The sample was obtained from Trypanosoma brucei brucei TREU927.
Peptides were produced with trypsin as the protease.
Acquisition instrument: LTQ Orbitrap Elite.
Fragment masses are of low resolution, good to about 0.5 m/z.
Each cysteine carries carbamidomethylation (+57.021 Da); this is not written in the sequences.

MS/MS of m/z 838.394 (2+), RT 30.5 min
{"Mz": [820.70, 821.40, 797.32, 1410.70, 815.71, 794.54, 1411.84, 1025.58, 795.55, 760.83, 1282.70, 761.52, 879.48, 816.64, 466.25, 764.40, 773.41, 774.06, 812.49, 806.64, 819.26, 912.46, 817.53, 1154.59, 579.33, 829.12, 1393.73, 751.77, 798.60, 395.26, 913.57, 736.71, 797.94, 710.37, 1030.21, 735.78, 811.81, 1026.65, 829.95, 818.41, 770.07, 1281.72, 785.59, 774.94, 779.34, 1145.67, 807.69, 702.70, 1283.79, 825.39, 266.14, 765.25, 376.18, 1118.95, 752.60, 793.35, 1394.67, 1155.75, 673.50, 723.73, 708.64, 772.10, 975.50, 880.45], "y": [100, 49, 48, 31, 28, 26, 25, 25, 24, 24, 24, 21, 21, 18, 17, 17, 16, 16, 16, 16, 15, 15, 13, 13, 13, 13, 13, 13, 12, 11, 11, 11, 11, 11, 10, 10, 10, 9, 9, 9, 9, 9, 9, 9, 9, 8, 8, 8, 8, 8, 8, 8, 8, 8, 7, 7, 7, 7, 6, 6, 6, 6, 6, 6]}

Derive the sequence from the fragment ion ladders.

Precursor m/z 838.394 at 2+ works out to 1674.773 Da neutral mass.

y ions in order from the C-terminus, measured from water plus a proton (19.018):
y(n) 395.26: +376.24 = a gap, left open
y(n) 466.25: +70.99 = A
y(n) 579.33: +113.08 = L/I
y(n) 710.37: +131.04 = M
y(n) 797.32: +86.95 = S
y(n) 912.46: +115.14 = D
y(n) 1025.58: +113.12 = L/I
y(n) 1154.59: +129.01 = E
y(n) 1282.70: +128.11 = K/Q
y(n) 1410.70: +128.00 = K/Q
What is left from the last y ion to MH+: 265.08 = a gap that could be H + K/Q

b ions: N-terminus first, starting mass one proton (1.007):
b2 266.14: +265.13 = a gap that could be H + K/Q
b(n) 764.40: +498.26 = a gap, left open
b(n) 879.48: +115.08 = D
b(n) 1281.72: +402.24 = a gap, left open
(MH+ - H2O) less the final b ion: 376.05 = a gap, left open

Partial sequence: [265.13 Da](K/Q)(K/Q)ELDSMLA[376.24 Da]. Leu and Ile weigh the same, so both are written L.

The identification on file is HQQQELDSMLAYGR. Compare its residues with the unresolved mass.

- HQ: calculated 265.117, observed 265.13
- YGR: calculated 376.186, observed 376.24
Its calculated mass is 1674.778 Da, and the precursor gives 1674.773.

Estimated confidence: 99%
Identified fragments: 395.26 y3 | 466.25 y4 | 579.33 y5 | 710.37 y6 | 797.32 y7 | 912.46 y8 | 1025.58 y9 | 1154.59 y10 | 1282.70 y11 | 1410.70 y12 | 770.07 y13^2 | 266.14 b2 | 764.40 b6 | 879.48 b7 | 1281.72 b11 | 376.18 b3-18 | 765.25 b6 M+1 | 880.45 b7 M+1 | 913.57 y8 M+1 | 1026.65 y9 M+1 | 1155.75 y10 M+1 | 1283.79 y11 M+1 | 1411.84 y12 M+1